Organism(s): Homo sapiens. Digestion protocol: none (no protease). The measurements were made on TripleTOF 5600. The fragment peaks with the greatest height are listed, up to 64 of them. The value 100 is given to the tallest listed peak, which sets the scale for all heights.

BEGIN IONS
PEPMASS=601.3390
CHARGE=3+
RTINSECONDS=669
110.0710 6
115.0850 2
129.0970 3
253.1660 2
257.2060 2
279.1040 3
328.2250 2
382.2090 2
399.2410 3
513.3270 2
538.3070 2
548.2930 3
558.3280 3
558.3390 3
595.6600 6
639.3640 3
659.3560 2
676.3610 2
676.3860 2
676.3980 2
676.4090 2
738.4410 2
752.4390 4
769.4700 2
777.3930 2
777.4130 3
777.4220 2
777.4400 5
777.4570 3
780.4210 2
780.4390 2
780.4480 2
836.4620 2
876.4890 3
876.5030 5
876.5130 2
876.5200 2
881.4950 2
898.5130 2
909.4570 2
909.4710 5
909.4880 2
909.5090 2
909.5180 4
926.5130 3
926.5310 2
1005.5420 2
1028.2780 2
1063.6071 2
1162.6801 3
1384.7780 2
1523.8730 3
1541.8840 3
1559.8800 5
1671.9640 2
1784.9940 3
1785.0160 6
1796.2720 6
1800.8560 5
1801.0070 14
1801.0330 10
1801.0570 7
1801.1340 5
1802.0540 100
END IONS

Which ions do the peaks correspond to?
279.1040 [y2+], 548.2930 [y4+], 676.3860 [y5+], 777.4220 [y6+], 876.5030 [y7+], 1005.5420 [y8+], 1559.8800 [y12+], 780.4390 [y12++], 399.2410 [b3+], 926.5130 [b7+], 1523.8730 [b12+], 659.3560 [y5-NH3+], 1541.8840 [y12-H2O+], 836.4620 [y13-NH3++], 382.2090 [b3-NH3+], 909.4710 [b7-NH3+], 898.5130 [a7+], 595.6600 [precursor-NH3+++]

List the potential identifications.
LERLREEVTKLRME, 0.99

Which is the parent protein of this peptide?
Low affinity immunoglobulin epsilon Fc receptor (FCER2, P06734), residues 138 to 151.